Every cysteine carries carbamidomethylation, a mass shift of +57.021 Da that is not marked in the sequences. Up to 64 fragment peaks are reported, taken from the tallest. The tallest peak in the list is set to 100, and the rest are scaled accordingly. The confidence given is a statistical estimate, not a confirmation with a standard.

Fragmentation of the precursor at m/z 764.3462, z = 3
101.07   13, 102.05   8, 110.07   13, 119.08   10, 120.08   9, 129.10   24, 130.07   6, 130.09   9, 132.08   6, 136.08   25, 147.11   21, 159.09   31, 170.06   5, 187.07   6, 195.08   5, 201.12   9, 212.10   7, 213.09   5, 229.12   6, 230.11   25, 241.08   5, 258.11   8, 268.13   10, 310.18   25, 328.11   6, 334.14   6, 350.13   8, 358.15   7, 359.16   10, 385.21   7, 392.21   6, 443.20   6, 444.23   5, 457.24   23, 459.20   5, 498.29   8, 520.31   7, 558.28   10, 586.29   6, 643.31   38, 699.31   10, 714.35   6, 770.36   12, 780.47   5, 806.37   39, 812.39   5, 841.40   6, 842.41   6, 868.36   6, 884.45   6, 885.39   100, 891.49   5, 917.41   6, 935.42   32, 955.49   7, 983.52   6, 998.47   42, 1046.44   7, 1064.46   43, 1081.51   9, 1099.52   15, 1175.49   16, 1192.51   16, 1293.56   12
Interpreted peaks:
- y1, 147.11
- y2, 310.18
- y3, 457.24
- y4, 586.29
- y5, 643.31
- y6, 806.37
- y7, 935.42
- y8, 1064.46
- y9, 1192.51
- y10, 1293.56
- b3, 444.23
- b4, 558.28
- b6, 770.36
- b7, 885.39
- b7++, 443.20
- b8, 998.47
- b9, 1099.52
- y1-H2O, 129.10
- y1-NH3, 130.09
- y7-H2O, 917.41
- y8-H2O, 1046.44
- y9-NH3, 1175.49
- b7-NH3, 868.36
- b9-H2O, 1081.51
- GE internal, 187.07
- DI-CO internal, 201.12
- NP internal, 212.10
- PD internal, 213.09
- DI internal, 229.12
- TQ internal, 230.11
- QE internal, 258.11
- PDD internal, 328.11
- GEF internal, 334.14
- EYG internal, 350.13
- TQE internal, 359.16
- imm Q, 101.07
- imm E, 102.05
- imm F, 120.08
- imm Y, 136.08
- imm W, 159.09
Suggested sequence: WTRNPDDITQEEYGEFYK
Estimated probability: 99%
Other candidates: n/a
Modifications: none
Elemental formula: C103H143N25O35
Calculated monoisotopic mass: 2290.0178 Da
Error: -0.5 ppm
Backbone bonds with an ion: 14 of 17
From protein: Heat shock protein HSP 90-beta (HSP90AB1, P08238)
Taxon: Homo sapiens
Precursor neutral mass: 2290.017 Da

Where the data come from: The sample material stems from Homo sapiens. Sample conditions: clinical group: histologically normal; time: adult; material: B cells; extract: basic reversed-phase peptide fractionation; method: basic reversed-phase fractionation, LTQ Orbitrap Velos; fraction: 31. Fragmentation used: HCD.